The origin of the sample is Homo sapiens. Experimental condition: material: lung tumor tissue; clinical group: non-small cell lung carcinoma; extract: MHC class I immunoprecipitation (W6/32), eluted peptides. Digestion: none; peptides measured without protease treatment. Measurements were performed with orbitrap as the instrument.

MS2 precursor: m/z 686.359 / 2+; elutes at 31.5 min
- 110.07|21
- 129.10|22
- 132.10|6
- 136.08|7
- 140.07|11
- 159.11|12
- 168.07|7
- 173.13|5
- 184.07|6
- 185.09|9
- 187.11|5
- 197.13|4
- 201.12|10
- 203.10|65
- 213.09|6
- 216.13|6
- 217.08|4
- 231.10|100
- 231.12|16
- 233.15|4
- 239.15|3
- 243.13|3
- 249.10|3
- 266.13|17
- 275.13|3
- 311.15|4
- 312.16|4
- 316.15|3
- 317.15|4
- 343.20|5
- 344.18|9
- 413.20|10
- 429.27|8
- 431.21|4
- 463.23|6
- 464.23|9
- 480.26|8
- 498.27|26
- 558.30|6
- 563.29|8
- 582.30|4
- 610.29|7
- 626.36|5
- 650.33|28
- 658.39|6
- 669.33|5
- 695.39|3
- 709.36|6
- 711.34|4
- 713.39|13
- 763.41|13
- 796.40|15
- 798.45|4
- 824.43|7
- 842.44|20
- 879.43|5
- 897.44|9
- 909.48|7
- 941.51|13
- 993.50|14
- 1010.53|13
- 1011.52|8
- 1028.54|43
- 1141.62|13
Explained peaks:
132.10  y(1) +L
233.15  y(2) +T
498.27  y(4) +HQ
626.36  y(5) +K
713.39  y(6) +S
842.44  y(7) +E
941.51  y(8) +V
1028.54  y(9) +S
1141.62  y(10) +I
231.10  b(2) +TE
344.18  b(3) +I
431.21  b(4) +S
1011.52  b(9)
343.20  y(3)-H2O
480.26  y(4)-H2O
695.39  y(6)-H2O
824.43  y(7)-H2O
1010.53  y(9)-H2O
213.09  b(2)-H2O
413.20  b(4)-H2O
993.50  b(9)-H2O
203.10  a(2)
159.11  internal SV-CO
173.13  internal IS-CO
187.11  internal SV
201.12  internal IS
216.13  internal SK
217.08  internal ES
243.13  internal EI
266.13  internal HQ
316.15  internal SVE
110.07  immonium H
Rank 1: TEISVESKHQTL
Estimated probability: 0.99
Other contenders: none in contention
Modifications: none; Elemental formula: C58H98N16O22; Intensity explained: 66%; Protein match: Twinfilin-2 (TWF2, Q6IBS0); Location: 164-175; Species: Homo sapiens; Observed mass: 1370.703 Da; Order not shown by the fragments: T1-E2